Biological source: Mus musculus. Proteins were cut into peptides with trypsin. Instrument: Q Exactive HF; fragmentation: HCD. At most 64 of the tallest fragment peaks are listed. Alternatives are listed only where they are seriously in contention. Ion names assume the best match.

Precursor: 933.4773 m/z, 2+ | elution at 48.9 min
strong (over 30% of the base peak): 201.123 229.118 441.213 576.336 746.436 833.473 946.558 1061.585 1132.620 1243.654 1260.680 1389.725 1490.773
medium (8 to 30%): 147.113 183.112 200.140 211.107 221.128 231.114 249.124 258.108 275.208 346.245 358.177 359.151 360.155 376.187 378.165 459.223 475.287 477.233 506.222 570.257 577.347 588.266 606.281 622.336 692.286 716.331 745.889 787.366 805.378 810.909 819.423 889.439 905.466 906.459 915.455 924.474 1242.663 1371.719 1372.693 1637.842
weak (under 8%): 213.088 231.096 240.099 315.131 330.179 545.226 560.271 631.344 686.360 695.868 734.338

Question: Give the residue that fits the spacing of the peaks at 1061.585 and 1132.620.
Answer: A gap of 71.035 fits alanine (A), residue mass 71.037.

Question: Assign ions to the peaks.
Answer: 147.113 y1, 200.140 internal AK, 201.123 a2, 211.107 b2-H2O, 213.088 internal TE-H2O, 221.128 internal FT-CO, 229.118 b2, 231.096 internal TE, 231.114 internal FT-H2O, 240.099 internal EQ-H2O, 249.124 internal FT, 258.108 internal EQ, 275.208 y2, 315.131 internal QAD, 346.245 y3, 358.177 b3-H2O, 360.155 internal FTE-H2O, 376.187 b3, 378.165 internal FTE, 459.223 b4-H2O, 475.287 y4, 477.233 b4, 506.222 internal FTEQ, 576.336 y5, 588.266 b5-H2O, 606.281 b5, 622.336 y12-NH3 2+, 686.360 y13-H2O 2+, 716.331 b6-H2O, 734.338 b6, 745.889 y14 2+, 746.436 y7, 787.366 b7-H2O, 805.378 b7, 810.909 y15-NH3 2+, 819.423 y15 2+, 833.473 y8, 924.474 prec-H2O 2+, 946.558 y9, 1061.585 y10, 1132.620 y11, 1242.663 y12-H2O, 1243.654 y12-NH3, 1260.680 y12, 1371.719 y13-H2O, 1372.693 y13-NH3, 1389.725 y13, 1490.773 y14, 1637.842 y15

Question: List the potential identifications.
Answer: EVFTEQADLSGITEAKK [0.99]

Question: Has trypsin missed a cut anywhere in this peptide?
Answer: 1 missed, following K16.

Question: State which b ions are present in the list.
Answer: b2, b3, b4, b5, b6 and b7.